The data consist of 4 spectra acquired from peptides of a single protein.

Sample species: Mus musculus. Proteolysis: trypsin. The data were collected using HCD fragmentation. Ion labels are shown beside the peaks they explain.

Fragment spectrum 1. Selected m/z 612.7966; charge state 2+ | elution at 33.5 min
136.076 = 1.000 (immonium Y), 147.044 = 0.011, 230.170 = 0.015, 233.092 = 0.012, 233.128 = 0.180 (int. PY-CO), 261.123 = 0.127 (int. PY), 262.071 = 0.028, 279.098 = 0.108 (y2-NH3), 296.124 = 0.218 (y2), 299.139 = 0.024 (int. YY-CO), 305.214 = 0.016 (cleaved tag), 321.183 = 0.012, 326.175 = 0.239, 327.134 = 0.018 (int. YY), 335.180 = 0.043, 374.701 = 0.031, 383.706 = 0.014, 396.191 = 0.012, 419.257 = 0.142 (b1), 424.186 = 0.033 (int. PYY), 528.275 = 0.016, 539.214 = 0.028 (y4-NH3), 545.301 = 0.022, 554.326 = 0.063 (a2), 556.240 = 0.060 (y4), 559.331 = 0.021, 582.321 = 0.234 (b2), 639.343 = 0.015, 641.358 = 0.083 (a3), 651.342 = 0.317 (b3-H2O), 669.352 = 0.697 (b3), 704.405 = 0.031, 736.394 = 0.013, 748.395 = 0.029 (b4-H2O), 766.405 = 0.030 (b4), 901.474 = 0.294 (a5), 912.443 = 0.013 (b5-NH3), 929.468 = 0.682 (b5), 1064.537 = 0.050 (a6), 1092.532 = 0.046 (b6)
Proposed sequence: [TMTpro]-NYSPYYN
Confidence in the match: 99%

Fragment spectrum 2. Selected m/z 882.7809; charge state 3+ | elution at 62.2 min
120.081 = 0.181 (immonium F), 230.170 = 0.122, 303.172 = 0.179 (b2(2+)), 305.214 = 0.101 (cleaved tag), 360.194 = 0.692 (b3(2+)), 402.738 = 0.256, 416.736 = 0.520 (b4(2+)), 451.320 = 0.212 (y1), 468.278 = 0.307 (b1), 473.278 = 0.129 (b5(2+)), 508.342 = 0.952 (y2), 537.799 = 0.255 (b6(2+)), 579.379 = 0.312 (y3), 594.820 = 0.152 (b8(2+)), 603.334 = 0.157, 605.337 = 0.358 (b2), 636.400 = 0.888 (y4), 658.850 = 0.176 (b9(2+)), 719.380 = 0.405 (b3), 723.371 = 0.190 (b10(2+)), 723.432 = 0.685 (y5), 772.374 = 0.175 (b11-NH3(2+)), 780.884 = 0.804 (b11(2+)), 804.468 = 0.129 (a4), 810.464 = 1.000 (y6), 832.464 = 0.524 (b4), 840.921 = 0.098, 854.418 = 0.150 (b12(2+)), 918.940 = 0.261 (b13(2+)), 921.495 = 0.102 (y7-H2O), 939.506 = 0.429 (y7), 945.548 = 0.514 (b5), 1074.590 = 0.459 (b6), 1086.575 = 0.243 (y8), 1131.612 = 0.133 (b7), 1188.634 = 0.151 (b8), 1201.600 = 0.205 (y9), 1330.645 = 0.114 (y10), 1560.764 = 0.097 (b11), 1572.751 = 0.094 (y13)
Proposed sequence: [TMTpro]-YHNLLEGGQEDFESSGAGK[TMTpro]
Confidence in the match: 99%

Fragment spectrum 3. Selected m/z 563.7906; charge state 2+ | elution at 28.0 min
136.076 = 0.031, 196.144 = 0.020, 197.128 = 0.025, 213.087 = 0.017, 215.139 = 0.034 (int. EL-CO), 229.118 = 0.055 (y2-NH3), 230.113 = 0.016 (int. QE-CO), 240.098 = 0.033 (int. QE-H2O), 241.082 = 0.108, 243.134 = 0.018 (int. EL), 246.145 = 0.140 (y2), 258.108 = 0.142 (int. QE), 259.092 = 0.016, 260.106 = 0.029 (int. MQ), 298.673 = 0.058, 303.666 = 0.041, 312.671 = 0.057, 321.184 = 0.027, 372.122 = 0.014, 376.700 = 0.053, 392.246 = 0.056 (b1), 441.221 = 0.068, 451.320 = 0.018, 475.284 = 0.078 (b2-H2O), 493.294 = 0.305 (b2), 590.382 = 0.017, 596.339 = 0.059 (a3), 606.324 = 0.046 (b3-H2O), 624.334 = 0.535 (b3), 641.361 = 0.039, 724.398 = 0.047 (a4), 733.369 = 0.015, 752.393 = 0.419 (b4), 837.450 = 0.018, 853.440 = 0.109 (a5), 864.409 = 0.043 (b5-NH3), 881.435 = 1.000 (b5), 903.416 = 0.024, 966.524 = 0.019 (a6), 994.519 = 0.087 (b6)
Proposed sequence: [TMTpro]-STMQELN
Confidence in the match: 99%

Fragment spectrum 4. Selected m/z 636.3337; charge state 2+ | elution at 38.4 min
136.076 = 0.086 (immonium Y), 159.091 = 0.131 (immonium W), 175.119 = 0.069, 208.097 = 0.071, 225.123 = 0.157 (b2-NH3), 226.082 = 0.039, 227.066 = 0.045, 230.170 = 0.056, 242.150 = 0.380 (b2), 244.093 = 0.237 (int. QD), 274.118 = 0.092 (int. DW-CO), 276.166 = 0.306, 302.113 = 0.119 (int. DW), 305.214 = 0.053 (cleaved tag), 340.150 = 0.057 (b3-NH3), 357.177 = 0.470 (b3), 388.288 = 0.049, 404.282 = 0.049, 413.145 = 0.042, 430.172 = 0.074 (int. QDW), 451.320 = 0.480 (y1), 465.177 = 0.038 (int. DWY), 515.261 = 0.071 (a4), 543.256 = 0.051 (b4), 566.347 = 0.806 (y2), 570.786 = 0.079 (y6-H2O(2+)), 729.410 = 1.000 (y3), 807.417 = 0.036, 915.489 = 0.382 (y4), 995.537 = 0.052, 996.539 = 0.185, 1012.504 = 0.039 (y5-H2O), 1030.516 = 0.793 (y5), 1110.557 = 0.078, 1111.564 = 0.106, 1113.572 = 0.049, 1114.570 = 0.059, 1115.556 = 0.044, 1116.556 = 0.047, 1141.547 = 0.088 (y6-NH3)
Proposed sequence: IQDWYDK[TMTpro]
Confidence in the match: 99%

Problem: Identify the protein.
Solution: Keratin, type I cytoskeletal 9 (KRT9, P35527, Homo sapiens).

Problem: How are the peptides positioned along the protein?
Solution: STMQELN (155-161), IQDWYDK (185-191), NYSPYYN (200-206), YHNLLEGGQEDFESSGAGK (454-472).

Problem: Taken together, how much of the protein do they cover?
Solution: 6% (40 of 623 residues).